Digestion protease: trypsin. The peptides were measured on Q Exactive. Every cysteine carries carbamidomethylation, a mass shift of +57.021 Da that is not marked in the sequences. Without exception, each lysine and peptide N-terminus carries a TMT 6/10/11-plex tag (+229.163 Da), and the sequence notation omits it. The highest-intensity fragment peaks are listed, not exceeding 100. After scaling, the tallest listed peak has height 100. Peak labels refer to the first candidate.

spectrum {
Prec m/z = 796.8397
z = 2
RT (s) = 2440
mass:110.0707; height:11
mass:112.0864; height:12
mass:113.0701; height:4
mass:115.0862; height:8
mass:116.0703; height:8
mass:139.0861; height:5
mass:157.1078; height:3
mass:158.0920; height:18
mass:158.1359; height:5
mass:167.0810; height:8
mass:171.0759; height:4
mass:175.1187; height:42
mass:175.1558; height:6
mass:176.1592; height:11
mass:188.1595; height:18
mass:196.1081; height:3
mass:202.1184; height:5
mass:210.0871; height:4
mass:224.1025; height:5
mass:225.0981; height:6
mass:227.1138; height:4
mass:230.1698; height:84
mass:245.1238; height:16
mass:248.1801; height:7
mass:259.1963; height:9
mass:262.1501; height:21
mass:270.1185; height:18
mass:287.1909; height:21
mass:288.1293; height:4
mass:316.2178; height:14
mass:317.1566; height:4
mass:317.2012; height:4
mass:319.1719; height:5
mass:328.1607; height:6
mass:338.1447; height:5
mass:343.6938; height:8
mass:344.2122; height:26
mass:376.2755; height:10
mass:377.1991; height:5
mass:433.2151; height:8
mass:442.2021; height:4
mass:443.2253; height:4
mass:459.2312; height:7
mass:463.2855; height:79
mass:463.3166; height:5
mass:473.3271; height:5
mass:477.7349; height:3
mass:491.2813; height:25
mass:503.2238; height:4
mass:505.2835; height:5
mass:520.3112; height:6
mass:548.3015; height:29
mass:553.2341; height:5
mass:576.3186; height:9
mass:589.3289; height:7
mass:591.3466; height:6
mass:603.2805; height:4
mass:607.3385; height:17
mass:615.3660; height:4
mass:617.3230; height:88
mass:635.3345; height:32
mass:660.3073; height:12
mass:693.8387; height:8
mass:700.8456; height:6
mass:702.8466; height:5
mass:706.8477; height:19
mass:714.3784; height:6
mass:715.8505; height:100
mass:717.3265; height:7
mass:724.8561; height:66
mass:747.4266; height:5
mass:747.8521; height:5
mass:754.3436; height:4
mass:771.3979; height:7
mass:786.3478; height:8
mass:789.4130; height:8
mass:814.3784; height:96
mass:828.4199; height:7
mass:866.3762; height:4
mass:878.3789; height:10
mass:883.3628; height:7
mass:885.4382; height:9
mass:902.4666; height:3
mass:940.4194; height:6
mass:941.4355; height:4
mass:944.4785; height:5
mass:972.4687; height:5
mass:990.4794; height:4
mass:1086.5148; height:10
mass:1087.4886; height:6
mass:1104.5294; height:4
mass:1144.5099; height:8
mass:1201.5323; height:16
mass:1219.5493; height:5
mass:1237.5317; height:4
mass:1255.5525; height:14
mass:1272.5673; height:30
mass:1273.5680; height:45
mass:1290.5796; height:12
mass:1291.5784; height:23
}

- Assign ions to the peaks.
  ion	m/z
y1 +R	175.1187
y2 +S	262.1501
y10	878.3789
b1 +G	287.1909
b2 +G	344.2122
b3 +F	491.2813
b4 +G	548.3015
y1-H2O	157.1078
y1-NH3	158.0920
y2-NH3	245.1238
y5-CH4SO	459.2312
y7-CH4SO	603.2805
y8-CH4SO	660.3073
y9-CH4SO	717.3265
y10-CH4SO	814.3784
b5-H3PO4	617.3230
b6-H3PO4	714.3784
b7-H3PO4	771.3979
b8-H3PO4	828.4199
b9-H3PO4	885.4382
b10-H3PO4	972.4687
b12-H3PO4	1086.5148
a1	259.1963
a2	316.2178
a3	463.2855
precursor-H3PO4++	747.8521
imm(R-NH3)	112.0864
tag ion	230.1698

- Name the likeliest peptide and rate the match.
  * GGFGS[+79.9663]PGGGSGGM[+15.9949]SR | fairly confident, 95%

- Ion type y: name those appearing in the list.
  y1, y2 and y10.

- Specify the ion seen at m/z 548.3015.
  You are looking at b4 at m/z 548.3015, which corresponds to the first 4 residues (GGFG), charge 1+.